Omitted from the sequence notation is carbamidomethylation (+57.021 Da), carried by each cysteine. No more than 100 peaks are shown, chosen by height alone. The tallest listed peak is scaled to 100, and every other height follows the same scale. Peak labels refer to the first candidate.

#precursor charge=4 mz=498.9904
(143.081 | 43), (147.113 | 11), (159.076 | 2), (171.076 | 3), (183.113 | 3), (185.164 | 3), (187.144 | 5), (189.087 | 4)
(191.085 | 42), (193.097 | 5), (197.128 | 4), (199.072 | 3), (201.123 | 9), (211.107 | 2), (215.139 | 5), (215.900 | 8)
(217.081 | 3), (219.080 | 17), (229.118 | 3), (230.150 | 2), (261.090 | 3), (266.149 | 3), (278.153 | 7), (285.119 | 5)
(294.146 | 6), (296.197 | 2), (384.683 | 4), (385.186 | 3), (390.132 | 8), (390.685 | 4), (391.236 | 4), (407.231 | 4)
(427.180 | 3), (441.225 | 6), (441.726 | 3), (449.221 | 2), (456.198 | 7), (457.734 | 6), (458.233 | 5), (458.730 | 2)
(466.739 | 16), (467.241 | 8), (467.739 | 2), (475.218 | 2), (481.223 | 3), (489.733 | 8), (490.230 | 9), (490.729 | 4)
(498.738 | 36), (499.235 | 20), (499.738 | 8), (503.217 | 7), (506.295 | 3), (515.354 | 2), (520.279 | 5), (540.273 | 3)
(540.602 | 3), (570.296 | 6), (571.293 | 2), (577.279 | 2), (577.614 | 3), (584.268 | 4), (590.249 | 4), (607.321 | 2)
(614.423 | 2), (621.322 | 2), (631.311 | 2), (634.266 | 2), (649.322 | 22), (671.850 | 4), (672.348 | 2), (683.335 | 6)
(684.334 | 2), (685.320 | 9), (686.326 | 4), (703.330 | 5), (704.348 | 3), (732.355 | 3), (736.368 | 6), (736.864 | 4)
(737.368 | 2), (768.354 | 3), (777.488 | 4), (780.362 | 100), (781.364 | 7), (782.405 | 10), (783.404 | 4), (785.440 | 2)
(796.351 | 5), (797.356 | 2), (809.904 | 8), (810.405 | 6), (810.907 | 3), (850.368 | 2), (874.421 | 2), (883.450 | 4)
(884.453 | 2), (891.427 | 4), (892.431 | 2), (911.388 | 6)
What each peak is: y1 (147.113), y2-NH3 (201.123), y13²⁺ (809.904), y13²⁺+i (810.405), y12²⁺ (736.368), y11²⁺ (671.850), y12²⁺+i (736.864), y13²⁺+2i (810.907), y13³⁺ (540.273), y11²⁺+i (672.348), y12²⁺+2i (737.368), b2 (159.076), y14²⁺ (874.421), y10²⁺ (607.321)
Peptide call: ASSEFEENLHRFQEAAK (good)
Calculated monoisotopic mass: 1991.9337 Da
Mass error: -0.6 ppm
Cleavages seen: 7 of 16
Protein match: Endoplasmic reticulum resident protein 27 (ERP27, Q32L47)
Precursor neutral mass: 1991.932 Da
Residues whose order the peaks leave open: A1-S2, N8-A16
Probable second peptide in the scan: SMMEEIMK/2 at m/z 499.72, with b2 (219.080), y2 (278.153), y3 (391.236), y4 (520.279), y5 (649.322), y6 (780.362)

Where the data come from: The sample is from Bos taurus. Conditions of this sample: material: testes parenchyma. The proteins had been digested by trypsin. Mass spectrometer Q Exactive, fragmentation HCD.